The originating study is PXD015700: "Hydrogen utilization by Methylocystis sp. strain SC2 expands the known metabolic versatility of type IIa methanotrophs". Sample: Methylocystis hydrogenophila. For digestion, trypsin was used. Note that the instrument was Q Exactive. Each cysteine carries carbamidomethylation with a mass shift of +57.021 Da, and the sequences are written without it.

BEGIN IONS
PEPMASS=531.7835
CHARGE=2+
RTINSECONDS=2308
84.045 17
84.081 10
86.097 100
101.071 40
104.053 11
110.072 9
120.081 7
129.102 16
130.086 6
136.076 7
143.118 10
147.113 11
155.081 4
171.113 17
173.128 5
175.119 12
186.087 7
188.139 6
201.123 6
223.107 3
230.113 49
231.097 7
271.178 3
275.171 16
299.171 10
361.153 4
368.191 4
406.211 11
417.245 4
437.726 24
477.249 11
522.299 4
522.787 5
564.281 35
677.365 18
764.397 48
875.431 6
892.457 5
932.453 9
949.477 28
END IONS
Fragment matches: y1 (147.113); y3 (275.171); y4 (406.211); y5 (477.249); y6 (564.281); y7 (677.365); y8 (764.397); y9 (892.457); y10 (949.477); b2 (171.113); b3 (299.171); y1-18 (129.102); y1-17 (130.086); y2-17 (201.123); y9-17 (875.431); y9-18^2 (437.726); y10-17 (932.453); b4-18 (368.191); a2 (143.118); a3 (271.178); int. GQ (186.087); imm Q-17 (84.045); imm K-17 (84.081); imm L/I (86.097); imm Q (101.071); imm M (104.053)
Candidates: {"LGQSLSAMGAK": "confident"}
Modifications: none
Formula: C44H79N13O15S
Calculated mass: 1061.5539 Da
Mass error: -1.4 ppm
Share of listed intensity explained: 79%
Backbone bonds with an ion: 9 of 10
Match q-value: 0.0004
Protein: Cell division coordinator CpoB (ybgF, A0A3G8M3X0)
Position in protein: 284-294
Stretches of unproven order: G9-A10